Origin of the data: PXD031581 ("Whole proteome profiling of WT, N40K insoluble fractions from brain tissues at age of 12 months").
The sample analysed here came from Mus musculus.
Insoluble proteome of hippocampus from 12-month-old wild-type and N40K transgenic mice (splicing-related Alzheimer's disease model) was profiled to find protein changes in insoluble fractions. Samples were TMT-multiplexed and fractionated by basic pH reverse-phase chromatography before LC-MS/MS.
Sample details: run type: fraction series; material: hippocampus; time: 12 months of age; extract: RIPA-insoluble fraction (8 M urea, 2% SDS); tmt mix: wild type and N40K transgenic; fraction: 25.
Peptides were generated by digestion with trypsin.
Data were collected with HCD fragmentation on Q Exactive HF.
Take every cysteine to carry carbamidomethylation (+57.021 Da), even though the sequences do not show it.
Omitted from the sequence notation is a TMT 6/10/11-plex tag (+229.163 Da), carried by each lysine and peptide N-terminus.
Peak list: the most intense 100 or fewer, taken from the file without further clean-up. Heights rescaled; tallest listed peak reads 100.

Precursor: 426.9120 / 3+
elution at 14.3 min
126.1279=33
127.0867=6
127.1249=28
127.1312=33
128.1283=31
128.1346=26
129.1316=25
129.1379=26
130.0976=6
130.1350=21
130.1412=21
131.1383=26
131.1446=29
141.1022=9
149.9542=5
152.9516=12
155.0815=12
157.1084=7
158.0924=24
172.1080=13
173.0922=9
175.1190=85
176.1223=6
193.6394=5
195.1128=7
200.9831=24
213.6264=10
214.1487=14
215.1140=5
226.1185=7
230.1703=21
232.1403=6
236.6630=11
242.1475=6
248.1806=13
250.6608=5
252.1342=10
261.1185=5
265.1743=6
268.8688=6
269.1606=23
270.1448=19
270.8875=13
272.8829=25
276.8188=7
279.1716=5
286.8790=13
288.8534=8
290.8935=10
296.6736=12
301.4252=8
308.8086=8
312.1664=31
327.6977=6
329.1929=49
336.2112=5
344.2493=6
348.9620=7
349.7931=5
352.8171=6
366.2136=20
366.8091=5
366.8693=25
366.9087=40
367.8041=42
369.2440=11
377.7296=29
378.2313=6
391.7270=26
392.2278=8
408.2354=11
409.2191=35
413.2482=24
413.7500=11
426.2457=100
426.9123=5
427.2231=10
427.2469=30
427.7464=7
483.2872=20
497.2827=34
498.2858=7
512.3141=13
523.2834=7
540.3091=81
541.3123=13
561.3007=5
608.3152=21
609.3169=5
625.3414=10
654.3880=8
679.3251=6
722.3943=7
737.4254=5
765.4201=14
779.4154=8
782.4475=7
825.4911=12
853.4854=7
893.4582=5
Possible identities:
1. RNGPQAPPGR | 0.99
Theoretical neutral mass: 1277.7156 Da
Bond coverage: 9 of 9
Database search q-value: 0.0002
Protein match: Coiled-coil and C2 domain-containing protein 1A (Cc2d1a, Q8K1A6)
Protein's organism: Mus musculus
Peak assignments: 126.1279 is tag reporter | 127.0867 is internal GP-CO | 127.1249 is tag reporter | 127.1312 is tag reporter | 128.1283 is tag reporter | 128.1346 is tag reporter | 129.1316 is tag reporter | 129.1379 is tag reporter | 130.1350 is tag reporter | 130.1412 is tag reporter | 131.1383 is tag reporter | 131.1446 is tag reporter | 155.0815 is internal GP | 157.1084 is y(1)-H2O | 158.0924 is y(1)-NH3 | 175.1190 is y(1) | 176.1223 is y(1)+i | 193.6394 is b(1)^2 | 195.1128 is internal PP | 213.6264 is y(4)^2 | 215.1140 is y(2)-NH3 | 226.1185 is internal PQ | 230.1703 is intact tag | 232.1403 is y(2) | 242.1475 is b(2)-NH3^2 | 250.6608 is b(2)^2 | 252.1342 is internal PPG | 279.1716 is b(3)^2 | 312.1664 is y(3)-NH3 | 327.6977 is b(4)^2 | 329.1929 is y(3) | 391.7270 is b(5)^2 | 392.2278 is b(5)^2+i | 408.2354 is y(4)-H2O | 409.2191 is y(4)-NH3 | 426.9123 is parent^3 | 483.2872 is b(2)-NH3 | 497.2827 is y(5) | 498.2858 is y(5)+i | 540.3091 is b(3)-NH3 | 541.3123 is b(3)-NH3+i | 608.3152 is y(6)-NH3 | 609.3169 is y(6)-NH3+i | 625.3414 is y(6) | 654.3880 is b(4) | 722.3943 is y(7) | 765.4201 is b(5)-NH3 | 779.4154 is y(8) | 782.4475 is b(5) | 825.4911 is a(6) | 853.4854 is b(6) | 893.4582 is y(9)